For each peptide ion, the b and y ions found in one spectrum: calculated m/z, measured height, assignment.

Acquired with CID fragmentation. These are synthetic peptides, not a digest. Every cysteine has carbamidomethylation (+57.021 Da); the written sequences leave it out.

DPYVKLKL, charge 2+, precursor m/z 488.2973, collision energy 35
(213.087 2) "b2"|(260.197 1) "y2"|(373.281 2) "y3"|(376.150 4) "b3"|(382.257 11) "y6(2+)"|(422.750 13) "b7(2+)"
(430.784 100) "y7(2+)"|(475.219 2) "b4"|(501.376 5) "y4"|(600.444 7) "y5"|(716.398 2) "b6"|(763.508 5) "y6"
(844.493 2) "b7"

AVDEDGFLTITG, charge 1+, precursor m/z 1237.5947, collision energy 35
(530.209 6) "b5"|(734.299 19) "b7"|(847.383 56) "b8"|(948.431 62) "b9"|(1061.515 100) "b10"|(1067.489 6) "y10"
(1162.563 81) "b11"

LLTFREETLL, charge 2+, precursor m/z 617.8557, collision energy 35
(227.175 8) "b2"|(245.186 15) "y2"|(328.223 4) "b3"|(346.234 5) "y3"|(445.243 3) "b7(2+)"|(475.292 4) "b4"
(495.766 46) "b8(2+)"|(504.772 18) "y8(2+)"|(552.308 100) "b9(2+)"|(561.314 15) "y9(2+)"|(604.319 3) "y5"|(631.393 6) "b5"
(760.435 8) "b6"|(889.478 20) "b7"|(907.488 11) "y7"|(990.525 80) "b8"|(1008.536 39) "y8"|(1103.609 23) "b9"
(1121.620 3) "y9"

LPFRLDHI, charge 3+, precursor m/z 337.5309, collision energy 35
(211.144 1) "b2"|(384.188 4) "y3"|(400.724 18) "y6(2+)"|(440.245 17) "b7(2+)"|(449.251 100) "y7(2+)"

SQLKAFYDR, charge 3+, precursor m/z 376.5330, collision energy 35
(175.119 2) "y1"|(216.098 16) "b2"|(227.108 3) "y3(2+)"|(290.146 4) "y2"|(300.642 3) "y4(2+)"|(329.182 3) "b3"
(336.161 1) "y5(2+)"|(338.195 3) "b6(2+)"|(400.208 7) "y6(2+)"|(453.209 11) "y3"|(457.277 100) "b4"|(520.780 2) "y8(2+)"
(528.314 2) "b5"|(600.278 2) "y4"|(671.315 5) "y5"|(675.382 1) "b6"

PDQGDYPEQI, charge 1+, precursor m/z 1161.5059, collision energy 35
(398.167 3) "b4"|(486.256 53) "y4"|(513.194 9) "b5"|(649.319 60) "y5"|(676.257 77) "b6"|(773.310 2) "b7"
(821.368 11) "y7"|(902.353 38) "b8"|(949.426 10) "y8"|(1030.411 100) "b9"|(1064.453 4) "y9"

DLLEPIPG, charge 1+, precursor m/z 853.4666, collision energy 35
(342.202 2) "b3"|(383.229 18) "y4"|(471.245 17) "b4"|(512.271 5) "y5"|(568.298 4) "b5"|(625.356 4) "y6"
(681.382 100) "b6"|(738.440 1) "y7"|(778.435 30) "b7"

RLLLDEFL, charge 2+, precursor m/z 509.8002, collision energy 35
(270.192 3) "b2"|(279.170 33) "y2"|(370.719 4) "b6(2+)"|(383.277 7) "b3"|(408.213 5) "y3"|(444.253 79) "b7(2+)"
(496.361 19) "b4"|(523.240 6) "y4"|(611.388 12) "b5"|(636.324 6) "y5"|(740.430 59) "b6"|(749.408 3) "y6"
(887.499 100) "b7"

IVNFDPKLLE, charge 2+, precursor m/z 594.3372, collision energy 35
(213.160 20) "b2"|(261.145 8) "y2"|(327.203 18) "b3"|(357.705 6) "y6(2+)"|(374.229 2) "y3"|(407.727 1) "b7(2+)"
(464.269 17) "b8(2+)"|(474.271 12) "b4"|(488.261 42) "y8(2+)"|(502.324 5) "y4"|(520.811 100) "b9(2+)"|(537.795 6) "y9(2+)"
(599.376 17) "y5"|(686.351 7) "b6"|(714.403 33) "y6"|(814.446 8) "b7"|(861.472 21) "y7"|(927.530 33) "b8"
(975.515 82) "y8"|(1040.614 45) "b9"|(1074.583 2) "y9"

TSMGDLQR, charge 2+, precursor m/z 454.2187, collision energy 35
(175.119 5) "y1"|(189.087 26) "b2"|(303.178 7) "y2"|(320.127 3) "b3"|(360.179 53) "y6(2+)"|(377.149 4) "b4"
(403.695 9) "y7(2+)"|(416.262 10) "y3"|(492.176 6) "b5"|(531.289 9) "y4"|(588.310 74) "y5"|(605.260 2) "b6"
(719.350 100) "y6"|(733.319 4) "b7"|(806.383 4) "y7"

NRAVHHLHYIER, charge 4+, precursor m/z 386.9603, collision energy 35
(136.079 21) "b2(2+)"|(175.119 11) "y1"|(209.126 2) "y3(2+)"|(271.151 4) "b2"|(277.489 9) "y6(3+)"|(289.662 23) "b5(2+)"
(290.658 41) "y4(2+)"|(304.162 50) "y2"|(322.511 28) "b8(3+)"|(323.175 64) "y7(3+)"|(342.188 7) "b3"|(358.191 27) "b6(2+)"
(359.188 6) "y5(2+)"|(368.861 24) "y8(3+)"|(376.865 11) "b9(3+)"|(401.884 2) "y9(3+)"|(414.733 22) "b7(2+)"|(415.730 19) "y6(2+)"
(417.246 62) "y3"|(425.563 2) "y10(3+)"|(441.257 30) "b4"|(457.574 5) "b11(3+)"|(477.597 2) "y11(3+)"|(483.262 100) "b8(2+)"
(484.259 88) "y7(2+)"|(552.789 9) "y8(2+)"|(564.794 19) "b9(2+)"|(578.316 24) "b5"|(580.309 40) "y4"|(715.375 2) "b6"
(717.368 11) "y5"|(828.459 10) "b7"|(830.452 3) "y6"

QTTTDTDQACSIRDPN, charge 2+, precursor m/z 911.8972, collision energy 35
(345.140 12) "y3"|(466.716 2) "y8(2+)"|(501.242 100) "y4"|(530.746 2) "y9(2+)"|(547.236 4) "b5"|(614.326 22) "y5"
(648.284 2) "b6"|(696.296 5) "y12(2+)"|(701.358 54) "y6"|(739.831 3) "b13(2+)"|(746.820 9) "y13(2+)"|(763.310 12) "b7"
(797.344 44) "y14(2+)"|(845.870 13) "b15(2+)"|(847.868 8) "y15(2+)"|(861.388 48) "y7"|(891.369 5) "b8"|(932.425 38) "y8"
(962.406 8) "b9"|(1060.484 26) "y9"|(1122.437 7) "b10"|(1175.511 22) "y10"|(1209.469 4) "b11"|(1276.559 25) "y11"
(1322.553 22) "b12"|(1391.586 11) "y12"|(1478.654 13) "b13"|(1492.633 9) "y13"|(1593.681 44) "y14"

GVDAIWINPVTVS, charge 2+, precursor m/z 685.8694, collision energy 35
(272.124 3) "b3"|(306.166 1) "y3"|(343.161 9) "b4"|(456.245 44) "b5"|(502.287 12) "y5"|(616.330 30) "y6"
(642.325 12) "b6"|(729.414 5) "y7"|(755.409 30) "b7"|(869.452 11) "b8"|(915.493 100) "y8"|(1028.578 3) "y9"
(1065.573 4) "b10"|(1166.620 5) "b11"

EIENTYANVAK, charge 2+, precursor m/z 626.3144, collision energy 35
(218.150 18) "y2"|(243.134 8) "b2"|(317.218 11) "y3"|(372.177 5) "b3"|(431.261 43) "y4"|(440.730 5) "y8(2+)"
(486.219 3) "b4"|(502.298 76) "y5"|(505.251 26) "y9(2+)"|(561.793 2) "y10(2+)"|(587.267 15) "b5"|(665.362 100) "y6"
(750.330 7) "b6"|(766.409 40) "y7"|(821.368 4) "b7"|(880.452 56) "y8"|(935.411 2) "b8"|(1009.495 51) "y9"
(1034.479 9) "b9"|(1105.516 5) "b10"